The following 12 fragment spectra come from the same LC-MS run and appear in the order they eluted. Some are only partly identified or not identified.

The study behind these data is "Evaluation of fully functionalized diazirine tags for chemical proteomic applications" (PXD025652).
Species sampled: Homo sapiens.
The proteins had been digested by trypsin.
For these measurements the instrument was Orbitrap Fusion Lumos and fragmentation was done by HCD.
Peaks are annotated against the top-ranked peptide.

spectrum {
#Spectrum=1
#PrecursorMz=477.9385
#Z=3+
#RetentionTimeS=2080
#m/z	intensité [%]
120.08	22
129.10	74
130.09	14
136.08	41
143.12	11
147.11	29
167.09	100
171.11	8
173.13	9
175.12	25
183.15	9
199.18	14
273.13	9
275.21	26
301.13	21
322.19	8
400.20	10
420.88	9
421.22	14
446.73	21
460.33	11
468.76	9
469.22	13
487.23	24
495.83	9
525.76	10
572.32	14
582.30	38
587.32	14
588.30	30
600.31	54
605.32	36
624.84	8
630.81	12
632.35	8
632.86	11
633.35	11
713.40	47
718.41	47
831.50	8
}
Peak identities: 147.11 -> y(1) +K, 275.21 -> y(2) +K, 605.32 -> y(5) +QSD, 718.41 -> y(6) +L, 831.50 -> y(7) +L, 301.13 -> b(2) +HY, 400.20 -> b(3) +V, 487.23 -> b(4) +S, 600.31 -> b(5) +I, 713.40 -> b(6) +L, 129.10 -> y(1)-H2O, 130.09 -> y(1)-NH3, 587.32 -> y(5)-H2O, 588.30 -> y(5)-NH3, 469.22 -> b(4)-H2O, 582.30 -> b(5)-H2O, 273.13 -> a(2), 572.32 -> a(5), 136.08 -> immonium Y
Interpretation: HYVSILLQSDKK via the M+1 peak
Est. probability: 0.99

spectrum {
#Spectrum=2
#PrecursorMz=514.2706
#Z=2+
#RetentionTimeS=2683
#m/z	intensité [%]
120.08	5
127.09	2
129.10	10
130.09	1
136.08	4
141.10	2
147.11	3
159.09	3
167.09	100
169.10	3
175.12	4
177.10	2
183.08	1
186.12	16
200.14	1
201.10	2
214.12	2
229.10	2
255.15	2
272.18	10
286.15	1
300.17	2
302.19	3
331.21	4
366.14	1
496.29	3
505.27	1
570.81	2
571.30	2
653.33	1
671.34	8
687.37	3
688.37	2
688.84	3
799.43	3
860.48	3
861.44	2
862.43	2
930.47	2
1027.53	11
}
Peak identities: 147.11 -> y(1) +K, 671.34 -> y(5), 799.43 -> y(6) +K, 930.47 -> y(7) +M, 229.10 -> b(2) +PM, 129.10 -> y(1)-H2O, 130.09 -> y(1)-NH3, 653.33 -> y(5)-H2O, 201.10 -> a(2), 1027.53 -> prec, 136.08 -> immonium Y
Interpretation: PMKPYYTK
Est. probability: 0.80
Also possible: something unlisted (confidence 0.20)

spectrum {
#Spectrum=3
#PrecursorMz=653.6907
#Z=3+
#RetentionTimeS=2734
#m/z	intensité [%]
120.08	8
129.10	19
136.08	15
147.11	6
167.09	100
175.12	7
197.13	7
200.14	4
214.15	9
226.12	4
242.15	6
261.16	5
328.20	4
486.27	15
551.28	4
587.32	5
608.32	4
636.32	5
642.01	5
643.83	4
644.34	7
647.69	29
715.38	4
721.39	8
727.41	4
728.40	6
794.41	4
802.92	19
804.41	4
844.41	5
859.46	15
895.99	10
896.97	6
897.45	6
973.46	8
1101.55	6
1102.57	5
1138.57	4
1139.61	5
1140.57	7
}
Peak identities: 147.11 -> y(1) +K, 261.16 -> y(2) +N, 486.27 -> y(4) +PQ, 587.32 -> y(5) +T, 715.38 -> y(6) +Q, 844.41 -> y(7) +E, 973.46 -> y(8) +E, 1101.55 -> y(9) +K, 551.28 -> y(9)++, 721.39 -> y(12)++ +NLL, 802.92 -> y(13)++ +Y, 859.46 -> y(14)++ +I, 242.15 -> b(2) +QL, 129.10 -> y(1)-H2O, 794.41 -> y(13)-NH3++, 727.41 -> b(6)-H2O, 728.40 -> b(6)-NH3, 214.15 -> a(2), 647.69 -> prec-H2O+++, 226.12 -> PQ internal, 136.08 -> immonium Y
Interpretation: QLIYNLLKEEQTPQNK
Est. probability: 0.99

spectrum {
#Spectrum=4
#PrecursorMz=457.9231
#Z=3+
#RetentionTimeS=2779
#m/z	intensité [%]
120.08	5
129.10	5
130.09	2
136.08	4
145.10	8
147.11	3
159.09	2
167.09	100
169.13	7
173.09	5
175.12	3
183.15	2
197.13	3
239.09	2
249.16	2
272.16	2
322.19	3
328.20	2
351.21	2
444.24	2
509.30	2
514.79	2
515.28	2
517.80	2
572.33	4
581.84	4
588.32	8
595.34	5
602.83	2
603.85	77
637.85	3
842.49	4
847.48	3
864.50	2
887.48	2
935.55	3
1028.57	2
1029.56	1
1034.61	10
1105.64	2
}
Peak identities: 147.11 -> y(1) +K, 842.49 -> y(7), 1028.57 -> y(8) +W, 514.79 -> y(8)++, 588.32 -> y(9)++ +F, 637.85 -> y(10)++ +V, 197.13 -> b(2) +PV, 129.10 -> y(1)-H2O, 130.09 -> y(1)-NH3, 169.13 -> a(2), 120.08 -> immonium F, 159.09 -> immonium W
Interpretation: PVFWSQRPNLK
Est. probability: 0.90

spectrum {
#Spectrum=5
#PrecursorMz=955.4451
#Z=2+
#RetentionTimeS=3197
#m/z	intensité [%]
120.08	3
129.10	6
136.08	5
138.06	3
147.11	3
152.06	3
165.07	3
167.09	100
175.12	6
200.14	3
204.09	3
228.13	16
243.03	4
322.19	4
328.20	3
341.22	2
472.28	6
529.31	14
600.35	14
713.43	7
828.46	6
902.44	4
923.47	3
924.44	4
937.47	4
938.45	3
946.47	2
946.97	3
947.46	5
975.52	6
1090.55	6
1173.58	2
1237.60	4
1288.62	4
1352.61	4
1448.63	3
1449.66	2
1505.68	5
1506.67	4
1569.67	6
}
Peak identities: 175.12 -> y(1) +R, 472.28 -> y(4) +PSI, 529.31 -> y(5) +G, 600.35 -> y(6) +A, 713.43 -> y(7) +I, 828.46 -> y(8) +D, 975.52 -> y(9) +F, 1090.55 -> y(10) +D, 1237.60 -> y(11) +M[+15.9949], 1352.61 -> y(12) +D, 1569.67 -> y(14) +GC[+57.0215], 228.13 -> b(2) +IN, 341.22 -> b(3) +L, 1173.58 -> y(11)-CH4SO, 200.14 -> a(2), 120.08 -> immonium F
Interpretation: INLGC[+57.0215]DM[+15.9949]DFDIAGPSIR
Est. probability: 0.99

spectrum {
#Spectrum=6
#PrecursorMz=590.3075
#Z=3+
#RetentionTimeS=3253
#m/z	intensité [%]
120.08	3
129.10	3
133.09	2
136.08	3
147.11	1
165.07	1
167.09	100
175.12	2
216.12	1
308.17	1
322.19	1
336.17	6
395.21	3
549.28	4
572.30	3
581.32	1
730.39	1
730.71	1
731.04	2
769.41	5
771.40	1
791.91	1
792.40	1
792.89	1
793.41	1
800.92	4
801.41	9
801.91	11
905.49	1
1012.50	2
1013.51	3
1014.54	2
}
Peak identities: 175.12 -> y(1) +R, 549.28 -> y(4) +DKM, 793.41 -> y(6) +IM, 136.08 -> immonium Y
Interpretation: KYN[+0.9840]ILGTNAIMDKMR
Est. probability: 0.35
Also possible: KYNILGTN[+0.9840]AIMDKMR (confidence 0.20); something unlisted (confidence 0.45)

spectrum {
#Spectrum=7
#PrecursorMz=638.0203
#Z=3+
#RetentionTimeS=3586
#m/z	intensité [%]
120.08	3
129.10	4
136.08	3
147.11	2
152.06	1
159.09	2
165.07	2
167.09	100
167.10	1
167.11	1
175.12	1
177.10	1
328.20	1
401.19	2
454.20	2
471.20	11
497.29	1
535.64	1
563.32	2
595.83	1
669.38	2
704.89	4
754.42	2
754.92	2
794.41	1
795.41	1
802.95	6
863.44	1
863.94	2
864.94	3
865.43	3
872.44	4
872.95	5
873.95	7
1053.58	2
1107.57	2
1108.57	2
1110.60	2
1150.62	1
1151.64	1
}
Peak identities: 175.12 -> y(1) +R, 595.83 -> y(11)++, 669.38 -> y(12)++ +F, 704.89 -> y(13)++ +A, 754.42 -> y(14)++ +V, 802.95 -> y(15)++ +P, 535.64 -> y(15)+++, 177.10 -> a(2), 120.08 -> immonium F
Interpretation: GFTPVAFAMLGVTTVRSR via the M+2 peak
Est. probability: 0.90

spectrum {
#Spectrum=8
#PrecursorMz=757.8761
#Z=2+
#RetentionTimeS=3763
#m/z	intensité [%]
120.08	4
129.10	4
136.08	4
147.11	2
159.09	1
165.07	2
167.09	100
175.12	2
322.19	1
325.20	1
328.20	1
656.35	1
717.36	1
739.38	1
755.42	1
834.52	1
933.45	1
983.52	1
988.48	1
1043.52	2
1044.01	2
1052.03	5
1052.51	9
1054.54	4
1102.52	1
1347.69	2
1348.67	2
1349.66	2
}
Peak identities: 175.12 -> y(1) +R, 717.36 -> y(6), 1102.52 -> y(9) +EQQ
Interpretation: LDALEQQEEGINR
Est. probability: 0.65
Also possible: something unlisted (confidence 0.35)

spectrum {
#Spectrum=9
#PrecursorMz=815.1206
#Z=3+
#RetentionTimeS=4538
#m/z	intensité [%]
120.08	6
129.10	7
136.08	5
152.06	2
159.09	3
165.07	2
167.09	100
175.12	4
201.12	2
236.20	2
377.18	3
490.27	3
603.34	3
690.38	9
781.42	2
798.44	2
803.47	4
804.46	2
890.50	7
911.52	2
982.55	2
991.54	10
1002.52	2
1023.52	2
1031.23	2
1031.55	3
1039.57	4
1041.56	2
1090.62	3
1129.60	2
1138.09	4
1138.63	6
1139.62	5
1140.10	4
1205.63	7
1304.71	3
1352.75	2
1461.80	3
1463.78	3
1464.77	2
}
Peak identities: 175.12 -> y(1) +R, 377.18 -> y(3) +SD, 490.27 -> y(4) +L, 603.34 -> y(5) +L, 690.38 -> y(6) +S, 803.47 -> y(7) +L, 890.50 -> y(8) +S, 991.54 -> y(9) +T, 1090.62 -> y(10) +V, 1205.63 -> y(11) +D, 1304.71 -> y(12) +V, 798.44 -> b(6), 911.52 -> b(7) +L, 982.55 -> b(8) +A, 1039.57 -> b(9) +G, 1138.63 -> b(10) +V, 1352.75 -> b(12) +VD, 781.42 -> b(6)-NH3, 159.09 -> immonium W
Interpretation: SWKPWLLAGVVDVTSLSLLSDR via the M+1 peak
Est. probability: 0.99

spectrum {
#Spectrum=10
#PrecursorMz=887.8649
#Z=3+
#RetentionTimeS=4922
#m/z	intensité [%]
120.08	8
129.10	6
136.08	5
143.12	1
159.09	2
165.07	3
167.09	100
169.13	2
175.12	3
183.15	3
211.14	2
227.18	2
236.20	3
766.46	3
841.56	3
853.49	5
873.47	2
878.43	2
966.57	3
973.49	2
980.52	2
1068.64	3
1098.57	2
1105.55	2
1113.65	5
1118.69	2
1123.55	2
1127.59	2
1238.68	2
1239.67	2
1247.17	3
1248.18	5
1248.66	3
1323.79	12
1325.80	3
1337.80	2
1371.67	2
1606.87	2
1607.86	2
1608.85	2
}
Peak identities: 175.12 -> y(1) +R, 766.46 -> y(6), 853.49 -> y(7) +S, 966.57 -> y(8) +I, 1113.65 -> y(9) +F, 1323.79 -> y(11) +PI, 841.56 -> b(7), 1337.80 -> b(12), 120.08 -> immonium F, 136.08 -> immonium Y
Interpretation: LYKPLILPVTQAPIFISFFIALR via the M+1 peak
Est. probability: 0.80
Also possible: LYKPLILPVTQ[+0.9840]APIFISFFIALR (confidence 0.10)

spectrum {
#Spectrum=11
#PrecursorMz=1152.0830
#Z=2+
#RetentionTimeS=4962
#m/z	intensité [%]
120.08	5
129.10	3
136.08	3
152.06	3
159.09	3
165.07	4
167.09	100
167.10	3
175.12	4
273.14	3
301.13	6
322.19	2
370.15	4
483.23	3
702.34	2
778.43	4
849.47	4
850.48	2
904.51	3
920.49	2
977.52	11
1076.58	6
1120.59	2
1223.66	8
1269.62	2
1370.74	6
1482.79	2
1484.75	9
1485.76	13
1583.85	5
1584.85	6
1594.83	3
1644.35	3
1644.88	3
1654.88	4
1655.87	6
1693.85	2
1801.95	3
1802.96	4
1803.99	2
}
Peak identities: 175.12 -> y(1) +R, 322.19 -> y(2) +F, 778.43 -> y(7), 849.47 -> y(8) +A, 920.49 -> y(9) +A, 977.52 -> y(10) +G, 1076.58 -> y(11) +V, 1223.66 -> y(12) +F, 1370.74 -> y(13) +F, 1485.76 -> y(14) +N[+0.9840], 1655.87 -> y(16) +AV, 301.13 -> b(2) +NW, 370.15 -> b(3)-H2O, 483.23 -> b(4)-H2O, 702.34 -> b(6)-NH3, 273.14 -> a(2), 120.08 -> immonium F, 159.09 -> immonium W
Interpretation: NWSLFAVN[+0.9840]FFVGAAGASQLFR
Est. probability: 0.60
Also possible: NWSLFAVNFFVGAAGASQLFR via the M+1 peak (confidence 0.30)

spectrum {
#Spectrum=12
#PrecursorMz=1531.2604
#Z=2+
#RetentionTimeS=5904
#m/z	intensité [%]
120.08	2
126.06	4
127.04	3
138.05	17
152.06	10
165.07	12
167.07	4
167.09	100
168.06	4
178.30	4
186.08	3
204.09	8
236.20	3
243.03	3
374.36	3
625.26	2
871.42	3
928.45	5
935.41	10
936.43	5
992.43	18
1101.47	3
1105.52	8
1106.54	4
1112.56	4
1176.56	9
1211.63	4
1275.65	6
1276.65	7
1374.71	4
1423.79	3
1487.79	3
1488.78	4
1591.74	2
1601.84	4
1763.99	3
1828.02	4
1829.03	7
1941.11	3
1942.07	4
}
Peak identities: 625.26 -> y(5), 935.41 -> y(9), 992.43 -> y(10) +G, 1105.52 -> y(11) +L, 1176.56 -> y(12) +A, 1275.65 -> y(13) +V, 1374.71 -> y(14) +V, 1487.79 -> y(15) +L, 1828.02 -> y(19), 1941.11 -> y(20) +I, 928.45 -> y(10)-CH4SO, 1423.79 -> y(15)-CH4SO, 1101.47 -> b(9)-H2O, 120.08 -> immonium F, 1276.65 -> y(13) M+1, 1829.03 -> y(19) M+1
Interpretation: YDFFQTMSVIGGLLLVVALGPGGVSM[+15.9949]DEK via the M+2 peak
Est. probability: 0.75
Also possible: YDFFQ[+0.9840]TMSVIGGLLLVVALGPGGVSM[+15.9949]DEK via the M+1 peak (confidence 0.15)